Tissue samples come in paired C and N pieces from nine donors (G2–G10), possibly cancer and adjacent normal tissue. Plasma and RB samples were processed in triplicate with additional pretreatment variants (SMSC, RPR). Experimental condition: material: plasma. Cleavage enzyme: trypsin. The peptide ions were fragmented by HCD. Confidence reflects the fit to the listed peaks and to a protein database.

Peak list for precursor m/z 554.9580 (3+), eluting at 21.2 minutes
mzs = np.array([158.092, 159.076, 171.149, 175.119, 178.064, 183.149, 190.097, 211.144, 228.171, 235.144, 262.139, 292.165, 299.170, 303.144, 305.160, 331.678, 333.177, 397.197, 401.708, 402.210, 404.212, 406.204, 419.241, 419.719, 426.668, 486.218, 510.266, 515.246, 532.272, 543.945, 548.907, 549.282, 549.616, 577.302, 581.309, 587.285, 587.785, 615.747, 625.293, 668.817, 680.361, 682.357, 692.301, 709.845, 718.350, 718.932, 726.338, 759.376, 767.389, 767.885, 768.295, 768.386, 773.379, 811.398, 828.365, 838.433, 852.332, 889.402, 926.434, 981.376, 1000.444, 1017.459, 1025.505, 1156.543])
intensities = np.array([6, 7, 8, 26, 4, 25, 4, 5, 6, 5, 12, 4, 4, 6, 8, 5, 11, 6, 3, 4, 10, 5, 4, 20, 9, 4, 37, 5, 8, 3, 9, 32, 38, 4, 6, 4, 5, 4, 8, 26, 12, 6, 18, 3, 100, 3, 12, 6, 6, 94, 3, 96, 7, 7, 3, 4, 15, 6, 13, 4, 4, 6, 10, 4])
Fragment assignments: y1-NH3 = 158.09 | y1 = 175.12 | b2-NH3 = 211.14 | b2 = 228.17 | y2-NH3 = 305.16 | y3-NH3 = 406.20 | VYR internal = 419.24 | y4 = 510.27 | prec-NH3(3+) = 549.28 | prec-NH3(3+)+i = 549.62 | b9(2+) = 577.30 | y9(2+) = 587.29 | y9(2+)+i = 587.79 | y5 = 625.29 | y10(2+) = 668.82 | y11(2+) = 718.35 | y6 = 726.34 | y12-NH3(2+) = 759.38 | y12(2+) = 767.89 | y12(2+)+i = 768.39 | y7 = 889.40 | y8-NH3 = 1000.44 | y8 = 1017.46 | y9-NH3 = 1156.54
Peptide call: KVVYRQYTDSTFR
Confidence: 99%
Precursor error: -0.2 ppm | Share of listed intensity explained: 64% | Observed mass: 1661.852 Da
Likely co-fragmented peptide: YKAAFTEC(+57.02)C(+57.02)QAADK (3+), giving y2 = 262.14 | b2 = 292.17 | y3 = 333.18 | y4 = 404.21 | y5 = 532.27 | b5 = 581.31 | b6 = 682.36 | y6 = 692.30 | b7 = 811.40 | y7 = 852.33 | y8 = 981.38